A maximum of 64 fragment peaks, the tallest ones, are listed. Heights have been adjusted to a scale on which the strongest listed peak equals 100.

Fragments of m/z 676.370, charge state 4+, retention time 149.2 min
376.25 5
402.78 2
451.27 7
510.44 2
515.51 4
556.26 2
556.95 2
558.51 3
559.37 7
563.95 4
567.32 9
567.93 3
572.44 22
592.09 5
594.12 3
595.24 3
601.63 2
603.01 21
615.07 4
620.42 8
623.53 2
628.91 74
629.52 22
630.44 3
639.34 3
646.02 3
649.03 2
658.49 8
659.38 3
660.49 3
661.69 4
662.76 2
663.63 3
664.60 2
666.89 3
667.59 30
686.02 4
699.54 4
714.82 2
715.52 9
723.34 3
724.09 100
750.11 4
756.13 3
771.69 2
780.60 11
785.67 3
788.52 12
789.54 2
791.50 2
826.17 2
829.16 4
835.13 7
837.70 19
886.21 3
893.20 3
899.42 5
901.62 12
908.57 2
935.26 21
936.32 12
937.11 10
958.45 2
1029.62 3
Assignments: 559.37 b3 | 567.32 y7^2 | 572.44 b8^2 | 603.01 y8^2 | 628.91 b9^2 | 658.49 y9-H2O^2 | 660.49 b4 | 667.59 y9^2 or y3 | 724.09 y10^2 | 780.60 y11^2 | 788.52 b5 | 789.54 b5 isotope | 837.70 y12^2 | 901.62 b6 | 1029.62 b7
Match: (+229.16)-ETVTQLQNIIEANSQHYQK(+229.16)
Confidence: 99%
Mods: a TMT 6/10/11-plex tag on the N-terminus and a TMT 6/10/11-plex tag on K19
Molecular formula: C112[13C]8H194N30[15N]2O38
Share of listed intensity explained: 60%
Cleavages seen: 9 of 18
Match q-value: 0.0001
Precursor neutral mass: 2701.451 Da

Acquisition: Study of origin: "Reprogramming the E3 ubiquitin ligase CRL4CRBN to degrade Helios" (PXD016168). In terms of species, the sample is from Homo sapiens. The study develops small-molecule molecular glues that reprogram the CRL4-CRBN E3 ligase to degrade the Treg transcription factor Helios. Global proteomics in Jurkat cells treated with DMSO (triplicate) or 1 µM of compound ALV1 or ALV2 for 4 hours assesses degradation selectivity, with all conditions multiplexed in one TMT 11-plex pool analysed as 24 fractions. Recorded for this sample: run type: fraction series; strain: Jurkat; material: cells; health: T-cell acute lymphoblastic leukemia cell line; time: 4 hours; tmt channels: vehicle (DMSO) x3, ALV1 1 µM, ALV2 1 µM; fraction: 11. Digestion of the proteins employed trypsin. Which instrument and fragmentation? Orbitrap Fusion Lumos and CID. MS2 resolution: low (0.5 m/z tolerance).